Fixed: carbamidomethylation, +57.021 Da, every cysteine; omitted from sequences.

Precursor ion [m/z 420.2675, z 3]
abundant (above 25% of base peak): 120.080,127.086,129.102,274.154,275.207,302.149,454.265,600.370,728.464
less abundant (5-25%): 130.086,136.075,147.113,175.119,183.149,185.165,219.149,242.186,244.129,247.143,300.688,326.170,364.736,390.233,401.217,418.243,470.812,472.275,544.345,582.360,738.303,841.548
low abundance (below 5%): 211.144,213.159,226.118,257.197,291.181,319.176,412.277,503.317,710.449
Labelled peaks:
  147.113 y1
  275.207 y2
  390.233 y3
  503.317 y4
  600.370 y5
  300.688 y5++
  728.464 y6
  364.736 y6++
  841.548 y7
  470.812 y8++
  544.345 y9++
  319.176 b2
  418.243 b3
  129.102 y1-H2O
  130.086 y1-NH3
  257.197 y2-H2O
  582.360 y5-H2O
  710.449 y6-H2O
  302.149 b2-NH3
  401.217 b3-NH3
  291.181 a2
  183.149 internal PI-CO
  185.165 internal VI-CO
  211.144 internal PI
  213.159 internal VI
  219.149 internal FV-CO
  242.186 internal IK
  244.129 internal DK
  247.143 internal FV
  326.170 internal PID
  454.265 internal KPID
  120.080 F immonium
What it could be:
#1 [Carbamyl]-KFVIKPIDKK - 0.99
Modifications: carbamylation on the N-terminus
Elemental formula: C60H103N15O14
Intensity explained: 80%
Measured neutral mass: 1257.781 Da
Residues the ladder does not order: none

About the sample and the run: The sample was sourced from Homo sapiens. Experimental condition: clinical group: histologically normal; time: fetal; material: testis; extract: basic reversed-phase peptide fractionation; method: basic reversed-phase fractionation, LTQ Orbitrap Elite; fraction: 12. Enzyme: trypsin. Fragment ions were generated by HCD.